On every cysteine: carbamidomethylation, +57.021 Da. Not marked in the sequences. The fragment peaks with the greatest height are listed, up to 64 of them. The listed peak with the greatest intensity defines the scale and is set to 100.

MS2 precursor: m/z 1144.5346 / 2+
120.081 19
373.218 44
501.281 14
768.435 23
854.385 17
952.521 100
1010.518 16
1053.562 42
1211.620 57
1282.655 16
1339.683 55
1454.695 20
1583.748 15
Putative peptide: AGFEWNEDGAGTTPSPGLQPTR - probable
Mods: none; Elemental formula: C99H146N28O35; Calculated mass: 2287.0505 Da; Intensity explained: 93%; Source protein: Serpin family F member 1 (SERPINF1, A0A8C0PWC9); Location: 360-381; Observed mass: 2287.055 Da
Peak labels: 120.081 [immonium F] | 373.218 [y3+] | 501.281 [y4+] | 768.435 [y7+] | 952.521 [y9+] | 1053.562 [y10+] | 1211.620 [y12+] | 1282.655 [y13+] | 1339.683 [y14+] | 1454.695 [y15+] | 1583.748 [y16+]

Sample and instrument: Sample species: Canis lupus familiaris. Conditions of this sample: material: serum; extract: SCX elution 100 mM NH4HCO3. Digestion of the proteins employed trypsin. Measured on Q Exactive.